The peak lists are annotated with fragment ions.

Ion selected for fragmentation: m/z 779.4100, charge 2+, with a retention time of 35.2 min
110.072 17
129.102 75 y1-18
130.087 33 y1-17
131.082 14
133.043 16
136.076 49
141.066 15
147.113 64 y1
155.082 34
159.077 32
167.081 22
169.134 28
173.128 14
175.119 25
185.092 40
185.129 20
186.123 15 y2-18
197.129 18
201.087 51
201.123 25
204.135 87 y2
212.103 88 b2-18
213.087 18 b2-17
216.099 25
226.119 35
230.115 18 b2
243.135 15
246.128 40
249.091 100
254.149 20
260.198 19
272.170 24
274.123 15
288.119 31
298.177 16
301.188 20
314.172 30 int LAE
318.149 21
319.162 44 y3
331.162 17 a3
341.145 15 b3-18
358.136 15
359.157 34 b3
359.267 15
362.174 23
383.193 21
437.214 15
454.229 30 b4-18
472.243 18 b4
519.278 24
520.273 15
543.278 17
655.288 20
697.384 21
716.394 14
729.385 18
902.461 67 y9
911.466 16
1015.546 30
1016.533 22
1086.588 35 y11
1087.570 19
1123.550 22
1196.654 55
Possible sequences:
  TQELLAEVQGLGDGK [90%]
Explained intensity: 37% | Backbone bonds with an ion: 7 of 14 | Precursor neutral mass: 1556.805 Da | Stretches of unproven order: T1-Q2, L5-A6, E7-G12

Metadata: This sample is of Felis catus origin. Recorded for this sample: material: brain tissue; health: healthy. Digestion enzyme: trypsin. Mass spectrometer: Q Exactive HF. Fragmentation method: HCD.